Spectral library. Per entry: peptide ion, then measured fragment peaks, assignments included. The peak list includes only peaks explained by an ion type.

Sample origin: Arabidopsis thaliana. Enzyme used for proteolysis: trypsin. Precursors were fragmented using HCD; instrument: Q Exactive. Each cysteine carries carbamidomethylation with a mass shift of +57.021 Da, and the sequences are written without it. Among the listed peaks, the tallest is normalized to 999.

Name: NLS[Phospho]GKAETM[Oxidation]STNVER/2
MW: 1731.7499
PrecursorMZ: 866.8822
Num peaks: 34
175.119 42 y1
200.139 28 a2
228.134 13 b2
297.156 70 b3-H3PO4
304.162 14 y2
482.272 31 b5-H3PO4
517.273 13 y4
553.309 16 b6-H3PO4
580.250 13 b5
618.324 12 y5
637.821 27 y12-CH4SO++
641.308 12 y11++
669.820 96 y12++
682.352 15 b7-H3PO4
704.330 145 y13-H3PO4++
705.352 34 y6
753.318 32 y13++
760.875 28 y14-H3PO4++
780.329 16 b7
788.390 13 y7-CH4SO
817.894 999 p-H3PO4++
834.884 84 p-CH4SO++
852.392 13 y7
857.876 36 p-H2O++
858.371 126 p-NH3++
889.439 22 y8-CH4SO
953.437 45 y8
1018.479 23 y9-CH4SO
1082.478 49 y9
1089.517 53 y10-CH4SO
1153.514 115 y10
1274.640 22 y12-CH4SO
1338.630 50 y12
1407.656 12 y13-H3PO4
Certainty: high, 99%

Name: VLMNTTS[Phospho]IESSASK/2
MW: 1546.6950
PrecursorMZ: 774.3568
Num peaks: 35
185.165 912 a2
213.160 999 b2
234.145 164 y2
246.090 188 int MN
305.181 94 y3
344.201 135 b3
347.139 85 int MNT
392.215 116 y4
458.243 89 b4
479.246 318 y5
559.290 114 b5
602.759 79 y11++
608.288 337 y6
619.290 77 y12-H3PO4++
659.271 184 y12-H2O++
659.770 240 y12-NH3++
668.277 469 y12++
715.818 133 y13-H2O++
721.372 141 y7
724.826 884 y13++
725.368 160 p-H3PO4++
765.347 231 p-H2O++
765.845 357 p-NH3++
790.395 184 y8-H3PO4
888.371 269 y8
891.441 274 y9-H3PO4
989.420 221 y9
992.489 139 y10-H3PO4
1090.456 268 y10
1106.538 193 y11-H3PO4
1187.483 119 y11-NH3
1204.509 519 y11
1237.572 176 y12-H3PO4
1318.529 97 y12-NH3
1335.549 471 y12
Certainty: high, 99%

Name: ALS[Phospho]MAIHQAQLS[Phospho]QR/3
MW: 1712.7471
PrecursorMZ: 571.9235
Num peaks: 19
157.134 999 a2
175.119 199 y1
185.129 482 b2
254.150 208 b3-H3PO4
303.178 209 y2
352.127 117 b3
475.253 288 y8-H3PO4++
531.795 180 y9-H3PO4++
539.263 499 p-H3PO4+++
567.311 310 y10-H3PO4++
580.783 105 y9++
616.305 127 y10++
632.833 119 y11-H3PO4++
684.381 187 y6-H3PO4
716.334 731 y12-H3PO4++
765.323 307 y12++
812.438 161 y7-H3PO4
949.499 108 y8-H3PO4
950.503 111 y8-H3PO4 iso1
Certainty: high, 99%

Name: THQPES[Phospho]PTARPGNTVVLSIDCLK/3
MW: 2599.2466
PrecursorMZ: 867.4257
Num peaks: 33
201.123 35 int TV
211.119 39 a2
239.114 999 b2
260.197 54 y2
266.125 38 int HQ
349.163 64 b3-H2O
350.146 50 b3-NH3
367.173 857 b3
420.227 100 y3
535.255 66 y4
662.289 142 b6-H3PO4
735.371 66 y6
786.431 46 y14++
827.376 34 b15++
833.742 36 y22+++
834.764 312 p-H3PO4+++
835.098 531 p-H3PO4+++ iso1
848.455 58 y7
861.751 176 p-NH3+++
921.001 379 y17++
947.520 54 y8
955.512 66 y18-H3PO4++
956.013 86 y18-H3PO4++ iso1
1004.508 37 y18++
1068.560 495 y20-H3PO4++
1108.540 42 y20-H2O++
1117.548 553 y20++
1132.590 30 y21-H3PO4++
1133.089 79 y21-H3PO4++ iso1
1172.575 92 y21-H2O++
1173.069 233 y21-NH3++
1181.577 45 y21++
1415.759 49 y13
Certainty: high, 99%